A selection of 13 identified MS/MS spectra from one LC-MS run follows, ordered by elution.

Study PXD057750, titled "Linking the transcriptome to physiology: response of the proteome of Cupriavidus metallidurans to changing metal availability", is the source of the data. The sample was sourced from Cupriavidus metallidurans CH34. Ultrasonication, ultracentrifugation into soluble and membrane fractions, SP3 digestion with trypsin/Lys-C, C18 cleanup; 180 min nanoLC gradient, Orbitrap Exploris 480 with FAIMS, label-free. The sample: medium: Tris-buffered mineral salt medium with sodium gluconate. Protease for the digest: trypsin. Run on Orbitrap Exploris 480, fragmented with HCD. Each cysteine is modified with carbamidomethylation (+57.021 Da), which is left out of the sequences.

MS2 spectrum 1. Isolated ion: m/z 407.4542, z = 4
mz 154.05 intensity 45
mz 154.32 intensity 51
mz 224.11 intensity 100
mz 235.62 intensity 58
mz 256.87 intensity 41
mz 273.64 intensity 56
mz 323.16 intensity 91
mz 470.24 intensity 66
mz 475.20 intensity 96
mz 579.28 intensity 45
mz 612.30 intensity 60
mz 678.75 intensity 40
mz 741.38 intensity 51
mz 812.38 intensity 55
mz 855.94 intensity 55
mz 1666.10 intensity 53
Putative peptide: AVHEAHVAAEAAHGEK (prob. 90%)
Precursor error: -2.0 ppm; Cleavages seen: 4 of 15; Source protein: Dihydrolipoyl dehydrogenase (lpdA, Q1LP41)
What each peak is:
| m/z | ion |
|---|---|
| 475.20 | int HEAH |
| 323.16 | b6 2+ |
| 470.24 | y4 |
| 612.30 | y6 |
| 235.62 | y4 2+ |
| 812.38 | y8 |

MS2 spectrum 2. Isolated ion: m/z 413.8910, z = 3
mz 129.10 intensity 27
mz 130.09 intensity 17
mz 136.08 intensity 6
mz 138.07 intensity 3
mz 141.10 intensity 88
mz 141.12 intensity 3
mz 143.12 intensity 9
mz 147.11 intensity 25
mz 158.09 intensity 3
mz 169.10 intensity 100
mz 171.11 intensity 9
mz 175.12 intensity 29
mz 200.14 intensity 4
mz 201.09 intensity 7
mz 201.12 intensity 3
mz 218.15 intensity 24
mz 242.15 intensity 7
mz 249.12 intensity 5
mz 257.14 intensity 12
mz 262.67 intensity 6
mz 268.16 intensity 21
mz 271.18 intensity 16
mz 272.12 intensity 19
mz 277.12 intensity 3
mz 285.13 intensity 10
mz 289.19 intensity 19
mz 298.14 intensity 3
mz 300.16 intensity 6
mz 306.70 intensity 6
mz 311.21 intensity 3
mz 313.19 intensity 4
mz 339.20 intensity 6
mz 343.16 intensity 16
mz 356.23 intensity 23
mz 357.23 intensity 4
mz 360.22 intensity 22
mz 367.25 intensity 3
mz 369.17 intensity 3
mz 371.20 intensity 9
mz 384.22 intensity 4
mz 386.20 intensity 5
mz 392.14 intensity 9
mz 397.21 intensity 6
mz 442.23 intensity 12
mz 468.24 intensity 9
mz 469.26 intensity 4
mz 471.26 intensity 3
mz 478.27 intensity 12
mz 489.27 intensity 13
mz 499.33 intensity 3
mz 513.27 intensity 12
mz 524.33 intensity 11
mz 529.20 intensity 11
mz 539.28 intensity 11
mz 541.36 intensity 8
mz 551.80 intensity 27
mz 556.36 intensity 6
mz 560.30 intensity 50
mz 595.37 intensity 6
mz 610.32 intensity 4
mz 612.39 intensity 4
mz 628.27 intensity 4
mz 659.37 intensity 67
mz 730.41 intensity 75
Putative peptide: HFEDVAPIRR (prob. 99%)
Precursor error: -0.7 ppm; Cleavages seen: 6 of 9; Source protein: Enoyl-[acyl-carrier-protein] reductase [NADH] (fabI, Q1LLF0)
What each peak is:
| m/z | ion |
|---|---|
| 175.12 | y1 |
| 551.80 | y9 2+ |
| 356.23 | y6 2+ |
| 268.16 | int VAP |
| 271.18 | y4 2+ |
| 478.27 | y8 2+ |
| 257.14 | a2 |
| 524.33 | y4-NH3 |
| 529.20 | b4 |
| 285.13 | b2 |
| 392.14 | int FED |
| 541.36 | y4 |
| 595.37 | y5-NH3 |
| 262.67 | y4-NH3 2+ |
| 306.70 | y5 2+ |
| 612.39 | y5 |
| 469.26 | y8-H2O 2+ |
| 628.27 | b5 |
| 158.09 | y1-NH3 |
| 367.25 | int PIR |

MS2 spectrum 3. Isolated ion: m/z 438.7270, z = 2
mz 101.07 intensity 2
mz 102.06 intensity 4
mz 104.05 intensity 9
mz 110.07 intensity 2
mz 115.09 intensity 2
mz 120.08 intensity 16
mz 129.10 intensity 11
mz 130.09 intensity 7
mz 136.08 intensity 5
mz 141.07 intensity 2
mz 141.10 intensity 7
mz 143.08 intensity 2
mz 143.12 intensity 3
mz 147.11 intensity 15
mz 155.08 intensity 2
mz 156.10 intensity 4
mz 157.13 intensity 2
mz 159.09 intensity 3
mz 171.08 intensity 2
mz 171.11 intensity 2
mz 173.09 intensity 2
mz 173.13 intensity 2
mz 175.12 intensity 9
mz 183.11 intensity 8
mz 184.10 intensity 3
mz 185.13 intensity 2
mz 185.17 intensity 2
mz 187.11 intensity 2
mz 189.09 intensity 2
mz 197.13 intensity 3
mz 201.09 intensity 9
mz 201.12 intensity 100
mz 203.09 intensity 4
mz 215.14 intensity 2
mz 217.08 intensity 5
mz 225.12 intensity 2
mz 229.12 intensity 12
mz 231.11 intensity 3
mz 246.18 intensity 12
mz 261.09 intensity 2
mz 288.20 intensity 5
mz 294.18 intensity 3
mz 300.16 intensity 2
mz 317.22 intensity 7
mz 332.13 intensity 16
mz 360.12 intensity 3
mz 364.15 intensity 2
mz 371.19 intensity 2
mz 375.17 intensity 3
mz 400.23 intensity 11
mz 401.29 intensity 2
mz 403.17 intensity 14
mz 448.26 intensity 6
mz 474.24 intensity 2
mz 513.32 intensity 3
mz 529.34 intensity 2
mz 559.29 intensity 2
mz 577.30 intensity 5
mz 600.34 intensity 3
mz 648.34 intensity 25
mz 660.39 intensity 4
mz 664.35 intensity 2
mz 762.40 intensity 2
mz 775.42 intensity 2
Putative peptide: DLAEMAVK (prob. 99%)
Precursor error: -3.2 ppm; Cleavages seen: 6 of 7; Source protein: ATP-dependent protease ATPase subunit HslU (hslU, Q1LS58)
What each peak is:
| m/z | ion |
|---|---|
| 201.12 | a2 |
| 648.34 | y6 |
| 332.13 | int AEM |
| 147.11 | y1 |
| 403.17 | int AEMA |
| 229.12 | b2 |
| 246.18 | y2 |
| 129.10 | y1-H2O |
| 201.09 | int AE |
| 104.05 | imm M |
| 130.09 | y1-NH3 |
| 317.22 | y3 |
| 448.26 | y4 |
| 577.30 | y5 |
| 203.09 | int MA |
| 102.06 | imm E |
| 143.12 | int AV-CO |
| 261.09 | int EM |
| 157.13 | int LA-CO |
| 171.11 | int AV |
| 185.13 | int LA |
| 173.09 | int AE-CO |
| 300.16 | b3 |
| 559.29 | y5-H2O |

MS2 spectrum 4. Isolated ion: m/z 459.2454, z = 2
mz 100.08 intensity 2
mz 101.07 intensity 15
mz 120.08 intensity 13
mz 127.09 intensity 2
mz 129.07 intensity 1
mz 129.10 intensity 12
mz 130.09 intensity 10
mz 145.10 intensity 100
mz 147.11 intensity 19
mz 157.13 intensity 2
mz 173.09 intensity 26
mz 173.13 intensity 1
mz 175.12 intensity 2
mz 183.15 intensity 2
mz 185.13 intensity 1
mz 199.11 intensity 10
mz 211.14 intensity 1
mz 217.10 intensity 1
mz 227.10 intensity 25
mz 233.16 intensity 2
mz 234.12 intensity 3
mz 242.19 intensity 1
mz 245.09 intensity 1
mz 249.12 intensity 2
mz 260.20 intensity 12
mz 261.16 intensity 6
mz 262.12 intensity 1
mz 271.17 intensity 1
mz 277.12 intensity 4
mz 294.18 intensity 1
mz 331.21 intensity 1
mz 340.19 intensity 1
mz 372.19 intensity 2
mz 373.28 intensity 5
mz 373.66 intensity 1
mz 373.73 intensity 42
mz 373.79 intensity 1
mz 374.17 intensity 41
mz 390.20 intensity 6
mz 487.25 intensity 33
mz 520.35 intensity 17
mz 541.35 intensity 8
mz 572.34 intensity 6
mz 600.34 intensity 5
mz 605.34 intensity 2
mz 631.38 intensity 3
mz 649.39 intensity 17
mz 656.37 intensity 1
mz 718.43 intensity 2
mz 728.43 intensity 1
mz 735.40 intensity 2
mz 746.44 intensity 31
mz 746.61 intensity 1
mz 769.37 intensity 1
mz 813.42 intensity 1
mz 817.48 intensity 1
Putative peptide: NFDPLGVR (prob. 90%)
Precursor error: -0.5 ppm; Cleavages seen: 4 of 7; Source protein: Polyphosphate kinase-2-related domain-containing protein (Rmet_0152, Q1LS38)
What each peak is:
| m/z | ion |
|---|---|
| 120.08 | imm F |
| 541.35 | y5 |
| 234.12 | a2 |
| 175.12 | y1 |
| 656.37 | y6 |
| 245.09 | b2-NH3 |
| 331.21 | y3 |
| 262.12 | b2 |
| 271.17 | y5 2+ |
Probable co-eluting peptide: TAPEFLIK [z=2] - y1 147.11, b2 173.09, y2 260.20, y3 373.28, y4 520.35, y5 649.39, y6 746.44, y7 817.48

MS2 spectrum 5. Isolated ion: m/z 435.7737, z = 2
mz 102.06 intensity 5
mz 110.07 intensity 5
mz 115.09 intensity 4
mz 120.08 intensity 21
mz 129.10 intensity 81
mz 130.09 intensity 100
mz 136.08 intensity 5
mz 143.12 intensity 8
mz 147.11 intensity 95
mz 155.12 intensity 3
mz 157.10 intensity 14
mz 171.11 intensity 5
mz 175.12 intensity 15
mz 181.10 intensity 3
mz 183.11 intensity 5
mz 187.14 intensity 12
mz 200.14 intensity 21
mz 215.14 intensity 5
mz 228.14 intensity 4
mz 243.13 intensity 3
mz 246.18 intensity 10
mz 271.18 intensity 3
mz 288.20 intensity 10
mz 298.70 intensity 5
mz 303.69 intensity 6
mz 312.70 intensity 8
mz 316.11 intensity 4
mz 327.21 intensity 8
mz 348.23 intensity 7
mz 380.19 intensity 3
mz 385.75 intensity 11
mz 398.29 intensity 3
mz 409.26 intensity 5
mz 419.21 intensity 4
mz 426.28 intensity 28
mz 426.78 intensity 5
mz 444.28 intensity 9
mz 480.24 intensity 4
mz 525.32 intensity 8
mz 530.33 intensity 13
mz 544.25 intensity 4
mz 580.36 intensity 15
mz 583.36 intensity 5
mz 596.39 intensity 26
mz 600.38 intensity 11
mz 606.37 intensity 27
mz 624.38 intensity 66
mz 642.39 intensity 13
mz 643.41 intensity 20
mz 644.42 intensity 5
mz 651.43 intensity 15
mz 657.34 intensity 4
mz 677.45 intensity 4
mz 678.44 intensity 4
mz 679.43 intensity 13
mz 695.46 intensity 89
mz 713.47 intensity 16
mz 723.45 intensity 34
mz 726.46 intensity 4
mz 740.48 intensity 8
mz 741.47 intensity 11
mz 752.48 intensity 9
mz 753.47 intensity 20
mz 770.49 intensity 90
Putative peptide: NLLLEIR (prob. 90%)
Precursor error: -0.7 ppm; Cleavages seen: 4 of 6
What each peak is:
| m/z | ion |
|---|---|
| 200.14 | a2 |
| 643.41 | y5 |
| 175.12 | y1 |
| 530.33 | y4 |
| 288.20 | y2 |
| 426.78 | p-H2O 2+ |
| 102.06 | imm E |
| 228.14 | b2 |
| 271.18 | y2-NH3 |

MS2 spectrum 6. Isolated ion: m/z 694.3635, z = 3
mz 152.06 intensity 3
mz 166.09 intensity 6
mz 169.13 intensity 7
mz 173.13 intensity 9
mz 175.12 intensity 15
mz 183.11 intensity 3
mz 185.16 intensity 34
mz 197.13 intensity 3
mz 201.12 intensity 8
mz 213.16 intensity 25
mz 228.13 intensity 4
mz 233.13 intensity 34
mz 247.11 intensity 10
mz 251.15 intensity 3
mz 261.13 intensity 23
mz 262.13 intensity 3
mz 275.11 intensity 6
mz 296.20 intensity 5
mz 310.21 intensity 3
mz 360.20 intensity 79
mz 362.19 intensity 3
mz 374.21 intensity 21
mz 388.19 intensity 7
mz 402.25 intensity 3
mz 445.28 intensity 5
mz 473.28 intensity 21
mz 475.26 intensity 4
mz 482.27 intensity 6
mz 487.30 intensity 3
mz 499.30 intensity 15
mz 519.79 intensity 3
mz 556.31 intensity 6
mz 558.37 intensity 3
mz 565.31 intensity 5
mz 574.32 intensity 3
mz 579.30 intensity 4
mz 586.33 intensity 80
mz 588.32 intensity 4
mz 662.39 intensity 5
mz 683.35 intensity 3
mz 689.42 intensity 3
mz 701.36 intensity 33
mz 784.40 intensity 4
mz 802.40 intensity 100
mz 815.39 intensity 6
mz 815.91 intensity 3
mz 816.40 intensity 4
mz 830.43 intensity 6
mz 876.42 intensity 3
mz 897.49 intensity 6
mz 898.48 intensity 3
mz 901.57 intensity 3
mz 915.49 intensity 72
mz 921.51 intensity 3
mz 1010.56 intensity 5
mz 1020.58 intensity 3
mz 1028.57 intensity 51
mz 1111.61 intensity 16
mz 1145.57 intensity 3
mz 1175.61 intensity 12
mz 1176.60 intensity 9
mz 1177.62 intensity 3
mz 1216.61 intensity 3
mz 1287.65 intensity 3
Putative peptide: TVLHTELAADTVQHYLNR (prob. 90%)
Precursor error: -0.7 ppm; Cleavages seen: 9 of 17; Source protein: RNA polymerase sigma factor RpoS (rpoS, Q1LLI2)
What each peak is:
| m/z | ion |
|---|---|
| 175.12 | y1 |
| 173.13 | a2 |
| 201.12 | b2 |
| 830.43 | y6 |
| 296.20 | b3-H2O |
| 565.31 | y4 |
| 816.40 | y14 2+ isotope |
| 1287.65 | y11 |
| 1145.57 | y9 |
| 402.25 | y3 |
| 1216.61 | y10 |
| 815.91 | y14 2+ |
| 183.11 | b2-H2O |
Probable co-eluting peptide: LVM[Oxidation]LLTDSPNIR [z=2] - b2 213.16, b3 360.20, b4 473.28, y4 499.30, y5 586.33, y6 701.36, y7 802.40, y8 915.49, y9 1028.57, y10 1175.61

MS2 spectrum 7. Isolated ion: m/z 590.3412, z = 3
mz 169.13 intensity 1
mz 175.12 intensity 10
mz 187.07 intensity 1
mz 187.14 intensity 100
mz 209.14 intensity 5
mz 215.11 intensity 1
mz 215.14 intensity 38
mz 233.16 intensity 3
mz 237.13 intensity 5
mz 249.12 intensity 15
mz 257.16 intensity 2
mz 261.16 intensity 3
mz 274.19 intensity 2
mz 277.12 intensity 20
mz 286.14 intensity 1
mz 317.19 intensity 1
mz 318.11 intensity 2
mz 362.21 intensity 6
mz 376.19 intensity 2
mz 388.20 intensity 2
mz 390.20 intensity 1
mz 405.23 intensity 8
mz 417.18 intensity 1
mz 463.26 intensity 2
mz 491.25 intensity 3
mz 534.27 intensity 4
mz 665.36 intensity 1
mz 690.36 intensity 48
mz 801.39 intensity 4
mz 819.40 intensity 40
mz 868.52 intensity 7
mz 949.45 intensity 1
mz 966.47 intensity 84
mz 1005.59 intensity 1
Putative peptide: HVLTVDVHPELVALAR (prob. 90%)
Precursor error: +1.3 ppm; Cleavages seen: 5 of 15; Source protein: Protein-L-isoaspartate O-methyltransferase (pcm, Q1LJU4)
What each peak is:
| m/z | ion |
|---|---|
| 175.12 | y1 |
| 868.52 | y8 |
| 209.14 | a2 |
| 237.13 | b2 |
| 665.36 | b6 |
| 1005.59 | y9 |
Probable co-eluting peptide: TLFEVGEMVR [z=2] - b2 215.14, y2 274.19, b3 362.21, y3 405.23, b4 491.25, y4 534.27, y6 690.36, y7 819.40, y8 966.47

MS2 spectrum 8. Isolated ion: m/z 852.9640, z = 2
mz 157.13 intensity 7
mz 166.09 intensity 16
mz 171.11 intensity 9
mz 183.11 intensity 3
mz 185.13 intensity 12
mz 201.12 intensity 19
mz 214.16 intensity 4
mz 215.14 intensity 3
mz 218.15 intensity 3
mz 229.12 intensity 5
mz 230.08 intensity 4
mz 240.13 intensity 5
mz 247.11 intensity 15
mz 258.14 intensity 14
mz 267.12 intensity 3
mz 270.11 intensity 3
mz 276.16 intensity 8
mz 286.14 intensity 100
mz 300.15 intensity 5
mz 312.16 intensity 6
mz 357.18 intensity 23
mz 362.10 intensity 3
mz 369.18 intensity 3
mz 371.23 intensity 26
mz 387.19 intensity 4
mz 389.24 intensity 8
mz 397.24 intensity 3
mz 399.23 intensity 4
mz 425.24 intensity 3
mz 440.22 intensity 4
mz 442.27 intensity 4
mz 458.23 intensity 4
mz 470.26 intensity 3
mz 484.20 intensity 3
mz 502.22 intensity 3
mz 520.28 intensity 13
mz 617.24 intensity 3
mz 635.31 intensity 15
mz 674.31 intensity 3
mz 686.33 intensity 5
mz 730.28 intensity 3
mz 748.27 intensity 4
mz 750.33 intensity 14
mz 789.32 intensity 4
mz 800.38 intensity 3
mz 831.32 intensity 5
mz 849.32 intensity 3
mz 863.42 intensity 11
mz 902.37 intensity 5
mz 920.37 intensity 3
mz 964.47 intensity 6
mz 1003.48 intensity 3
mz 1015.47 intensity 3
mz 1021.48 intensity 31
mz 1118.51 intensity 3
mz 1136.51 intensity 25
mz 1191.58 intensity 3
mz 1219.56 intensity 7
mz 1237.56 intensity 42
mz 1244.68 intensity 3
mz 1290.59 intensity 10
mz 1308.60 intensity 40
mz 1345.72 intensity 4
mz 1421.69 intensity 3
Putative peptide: VM[Oxidation]ITTGSQQALDLIAK (prob. 90%)
Precursor error: +0.4 ppm; Cleavages seen: 4 of 15; Source protein: Aminotransferase family protein (Rmet_2513, Q1LKD6)
What each peak is:
| m/z | ion |
|---|---|
| 201.12 | y2-NH3 |
| 247.11 | b2 |
| 1345.72 | y13 |
| 397.24 | b4-CH4SO |
| 183.11 | b2-CH4SO |
| 218.15 | y2 |
| 1244.68 | y12 |
Probable co-eluting peptide: LGDIATDGTLDDMIEK [z=2] - b2 171.11, y2 276.16, b3 286.14, y3 389.24, b4 399.23, y4 520.28, y5 635.31, y6 750.33, y7 863.42, y8 964.47, y9 1021.48, y10 1136.51, y11 1237.56, y12 1308.60, y13 1421.69

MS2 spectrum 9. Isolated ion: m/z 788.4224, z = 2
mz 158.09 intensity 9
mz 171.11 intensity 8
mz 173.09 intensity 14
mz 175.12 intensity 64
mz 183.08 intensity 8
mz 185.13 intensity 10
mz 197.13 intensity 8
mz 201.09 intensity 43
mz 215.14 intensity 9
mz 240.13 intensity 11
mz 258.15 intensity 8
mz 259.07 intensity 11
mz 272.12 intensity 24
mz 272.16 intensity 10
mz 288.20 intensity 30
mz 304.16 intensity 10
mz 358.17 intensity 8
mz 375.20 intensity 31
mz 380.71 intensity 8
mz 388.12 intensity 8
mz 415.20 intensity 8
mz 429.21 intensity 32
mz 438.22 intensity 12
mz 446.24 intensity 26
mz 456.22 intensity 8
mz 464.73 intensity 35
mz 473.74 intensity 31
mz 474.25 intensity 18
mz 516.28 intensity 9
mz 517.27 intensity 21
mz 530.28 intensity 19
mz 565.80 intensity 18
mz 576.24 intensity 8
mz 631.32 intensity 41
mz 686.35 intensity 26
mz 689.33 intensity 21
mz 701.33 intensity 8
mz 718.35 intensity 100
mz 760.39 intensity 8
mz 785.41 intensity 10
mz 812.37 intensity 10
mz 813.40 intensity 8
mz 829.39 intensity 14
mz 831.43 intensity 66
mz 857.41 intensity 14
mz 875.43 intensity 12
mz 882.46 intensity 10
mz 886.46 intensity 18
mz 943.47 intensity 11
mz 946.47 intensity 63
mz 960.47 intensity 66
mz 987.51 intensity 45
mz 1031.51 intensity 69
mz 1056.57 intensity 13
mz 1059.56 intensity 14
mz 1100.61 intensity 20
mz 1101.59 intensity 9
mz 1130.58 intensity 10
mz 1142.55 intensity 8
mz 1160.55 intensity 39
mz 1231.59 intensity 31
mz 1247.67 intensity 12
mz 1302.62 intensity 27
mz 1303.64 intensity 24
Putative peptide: LGSAFITTVPDADLR (prob. 99%)
Precursor error: -0.1 ppm; Cleavages seen: 9 of 14; Source protein: 3-dehydroquinate synthase (aroB, Q1LI88)
What each peak is:
| m/z | ion |
|---|---|
| 175.12 | y1 |
| 987.51 | y9 |
| 288.20 | y2 |
| 686.35 | y6 |
| 886.46 | y8 |
| 1247.67 | y11 |
| 240.13 | b3-H2O |
| 785.41 | y7 |
| 158.09 | y1-NH3 |
| 258.15 | b3 |
| 171.11 | b2 |
Probable co-eluting peptide: M[Oxidation]NKGELVSAIAAEAELSNAAAER [z=3] - y2 304.16, y3 375.20, y4 446.24, y5 517.27, b5 576.24, y6 631.32, b6 689.33, y7 718.35, y8 831.43, b8 875.43, b9 946.47, y9 960.47, y10 1031.51, b10 1059.56, y11 1160.55, y12 1231.59

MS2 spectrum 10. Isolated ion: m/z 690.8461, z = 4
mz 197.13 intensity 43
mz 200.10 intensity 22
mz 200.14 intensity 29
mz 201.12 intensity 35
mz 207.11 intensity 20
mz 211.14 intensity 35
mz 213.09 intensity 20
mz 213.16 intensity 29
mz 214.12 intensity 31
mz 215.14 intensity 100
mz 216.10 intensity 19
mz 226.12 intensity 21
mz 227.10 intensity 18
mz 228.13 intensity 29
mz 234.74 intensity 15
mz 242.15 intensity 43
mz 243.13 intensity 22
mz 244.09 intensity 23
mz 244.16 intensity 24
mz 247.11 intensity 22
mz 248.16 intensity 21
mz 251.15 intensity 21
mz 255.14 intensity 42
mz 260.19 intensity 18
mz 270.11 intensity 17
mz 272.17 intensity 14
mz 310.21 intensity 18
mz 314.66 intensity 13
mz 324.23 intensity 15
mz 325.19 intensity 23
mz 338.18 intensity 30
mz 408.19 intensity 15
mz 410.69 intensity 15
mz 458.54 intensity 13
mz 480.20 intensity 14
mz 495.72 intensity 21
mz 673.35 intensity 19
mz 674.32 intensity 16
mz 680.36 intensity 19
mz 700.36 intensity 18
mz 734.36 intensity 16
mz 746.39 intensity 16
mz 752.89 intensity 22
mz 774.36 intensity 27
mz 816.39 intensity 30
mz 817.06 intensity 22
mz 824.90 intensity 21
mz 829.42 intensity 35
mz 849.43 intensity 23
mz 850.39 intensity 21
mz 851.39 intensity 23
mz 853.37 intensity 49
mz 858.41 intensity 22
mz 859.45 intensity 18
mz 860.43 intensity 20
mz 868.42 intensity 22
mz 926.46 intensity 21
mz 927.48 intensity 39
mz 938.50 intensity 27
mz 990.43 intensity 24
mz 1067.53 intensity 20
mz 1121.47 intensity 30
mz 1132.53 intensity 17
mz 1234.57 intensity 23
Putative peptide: TLVM[Oxidation]EDEAAKPLIVLMHGDCSVSTK (prob. 85%)
Precursor error: +0.3 ppm; Cleavages seen: 7 of 24; Source protein: Cys-tRNA(Pro)/Cys-tRNA(Cys) deacylase (Rmet_0518, Q1LR22)
What each peak is:
| m/z | ion |
|---|---|
| 215.14 | b2 |
| 853.37 | y8 |
| 197.13 | b2-H2O |
| 1121.47 | y10 |
| 816.39 | y22 3+ |
| 990.43 | y9 |
| 1234.57 | y11 |
| 849.43 | y23 3+ |
| 495.72 | y9 2+ |
| 248.16 | y2 |
| 324.23 | int PLI |

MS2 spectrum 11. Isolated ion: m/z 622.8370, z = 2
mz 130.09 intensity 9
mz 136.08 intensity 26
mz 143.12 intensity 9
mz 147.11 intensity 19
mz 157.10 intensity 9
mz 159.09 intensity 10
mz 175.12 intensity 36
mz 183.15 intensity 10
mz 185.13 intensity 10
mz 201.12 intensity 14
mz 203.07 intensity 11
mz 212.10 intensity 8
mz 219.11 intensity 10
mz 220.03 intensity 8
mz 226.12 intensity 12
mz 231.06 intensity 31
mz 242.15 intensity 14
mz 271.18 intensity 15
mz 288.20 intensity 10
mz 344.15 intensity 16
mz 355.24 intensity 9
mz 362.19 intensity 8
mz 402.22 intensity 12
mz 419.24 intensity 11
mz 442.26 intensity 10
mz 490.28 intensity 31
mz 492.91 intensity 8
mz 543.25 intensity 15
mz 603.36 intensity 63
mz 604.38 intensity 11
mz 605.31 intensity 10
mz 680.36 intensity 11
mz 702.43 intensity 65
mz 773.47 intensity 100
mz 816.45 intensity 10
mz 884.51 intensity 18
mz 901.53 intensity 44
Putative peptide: DDLQAVIAMLR (prob. 99%)
Precursor error: -0.0 ppm; Cleavages seen: 9 of 10; Source protein: Nucleotide-binding protein Rmet_2899 (Rmet_2899, Q1LJA4)
What each peak is:
| m/z | ion |
|---|---|
| 773.47 | y7 |
| 702.43 | y6 |
| 603.36 | y5 |
| 901.53 | y8 |
| 175.12 | y1 |
| 490.28 | y4 |
| 231.06 | b2 |
| 344.15 | b3 |
| 543.25 | b5 |
| 271.18 | y2-NH3 |
| 242.15 | int LQ |
| 402.22 | y3-NH3 |
| 419.24 | y3 |
| 203.07 | a2 |
| 185.13 | int IA |
| 288.20 | y2 |
| 355.24 | int AVIA |

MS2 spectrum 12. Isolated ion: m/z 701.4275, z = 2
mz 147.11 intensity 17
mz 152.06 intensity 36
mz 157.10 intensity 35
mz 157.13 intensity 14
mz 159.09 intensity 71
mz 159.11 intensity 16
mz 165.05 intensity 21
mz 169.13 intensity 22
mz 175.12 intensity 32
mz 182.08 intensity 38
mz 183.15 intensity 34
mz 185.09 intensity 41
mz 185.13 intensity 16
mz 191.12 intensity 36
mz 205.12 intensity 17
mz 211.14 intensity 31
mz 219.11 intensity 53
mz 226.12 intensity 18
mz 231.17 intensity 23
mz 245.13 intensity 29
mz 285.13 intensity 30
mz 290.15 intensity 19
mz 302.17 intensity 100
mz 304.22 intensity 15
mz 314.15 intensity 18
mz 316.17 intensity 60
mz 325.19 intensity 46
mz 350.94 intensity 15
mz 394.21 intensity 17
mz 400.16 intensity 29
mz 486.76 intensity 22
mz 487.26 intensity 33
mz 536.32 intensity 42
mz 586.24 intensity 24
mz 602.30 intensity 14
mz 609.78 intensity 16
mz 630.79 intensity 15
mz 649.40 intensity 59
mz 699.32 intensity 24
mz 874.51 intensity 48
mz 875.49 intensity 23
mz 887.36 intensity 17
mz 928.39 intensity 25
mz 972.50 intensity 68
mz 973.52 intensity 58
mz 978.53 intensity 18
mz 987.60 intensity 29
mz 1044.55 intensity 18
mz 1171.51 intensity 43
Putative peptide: HLTALLPAGILPSV (prob. 90%)
Precursor error: +0.9 ppm; Cleavages seen: 6 of 13; Source protein: Histidine ammonia-lyase (hutH, Q1LD67)
What each peak is:
| m/z | ion |
|---|---|
| 302.17 | y3 |
| 649.40 | b6 |
| 874.51 | b9 |
| 536.32 | b5 |
| 987.60 | b10 |
| 205.12 | y2 |

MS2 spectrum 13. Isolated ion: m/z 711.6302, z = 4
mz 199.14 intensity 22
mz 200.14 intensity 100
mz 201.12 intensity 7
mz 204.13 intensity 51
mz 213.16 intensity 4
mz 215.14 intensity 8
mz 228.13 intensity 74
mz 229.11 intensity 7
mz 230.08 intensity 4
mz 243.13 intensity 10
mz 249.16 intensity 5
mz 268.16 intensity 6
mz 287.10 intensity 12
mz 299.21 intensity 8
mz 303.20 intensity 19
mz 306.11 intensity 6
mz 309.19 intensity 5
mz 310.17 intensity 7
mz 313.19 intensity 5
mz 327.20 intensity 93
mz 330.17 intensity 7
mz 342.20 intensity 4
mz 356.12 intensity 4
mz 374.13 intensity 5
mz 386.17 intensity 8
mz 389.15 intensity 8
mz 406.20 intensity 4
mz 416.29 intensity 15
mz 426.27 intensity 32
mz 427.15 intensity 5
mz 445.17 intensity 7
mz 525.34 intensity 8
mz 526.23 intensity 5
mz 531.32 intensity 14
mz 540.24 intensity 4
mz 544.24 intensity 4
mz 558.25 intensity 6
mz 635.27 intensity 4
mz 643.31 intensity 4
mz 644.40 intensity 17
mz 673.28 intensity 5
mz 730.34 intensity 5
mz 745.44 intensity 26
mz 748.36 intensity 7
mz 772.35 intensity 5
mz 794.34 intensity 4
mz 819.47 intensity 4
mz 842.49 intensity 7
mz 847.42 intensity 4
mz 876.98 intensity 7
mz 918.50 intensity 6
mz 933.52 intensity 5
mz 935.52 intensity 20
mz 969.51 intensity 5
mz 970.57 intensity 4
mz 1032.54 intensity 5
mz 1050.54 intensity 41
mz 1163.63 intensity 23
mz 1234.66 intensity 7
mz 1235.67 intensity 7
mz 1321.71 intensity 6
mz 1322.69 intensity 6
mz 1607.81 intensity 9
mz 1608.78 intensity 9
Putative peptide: IEYLCDLALDFAQAHLKPEGSLLVK (prob. 90%)
Precursor error: -0.8 ppm; Cleavages seen: 8 of 24; Source protein: Ribosomal RNA large subunit methyltransferase E (rlmE, Q1LLA8)
What each peak is:
| m/z | ion |
|---|---|
| 745.44 | y7 |
| 243.13 | b2 |
| 215.14 | a2 |
| 876.98 | y16 2+ |
| 842.49 | y8 |
| 933.52 | y17 2+ |
| 794.34 | b6 |
| 819.47 | y15 2+ |
| 406.20 | b3 |